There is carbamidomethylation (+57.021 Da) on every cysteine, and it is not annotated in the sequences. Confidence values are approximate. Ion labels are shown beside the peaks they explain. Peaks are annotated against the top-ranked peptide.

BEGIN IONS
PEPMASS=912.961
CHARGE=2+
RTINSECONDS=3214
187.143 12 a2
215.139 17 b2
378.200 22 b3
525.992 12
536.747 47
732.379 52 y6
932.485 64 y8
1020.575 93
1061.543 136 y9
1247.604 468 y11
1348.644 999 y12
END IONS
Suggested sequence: TLYVTGEESLQQVAMR
Reliability: 0.90
Chemical formula: C78H129N21O27S | Cleavages seen: 7 of 15 | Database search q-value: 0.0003 | Precursor neutral mass: 1823.907 Da

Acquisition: Protein cleavage by trypsin. The spectra were recorded on Q Exactive.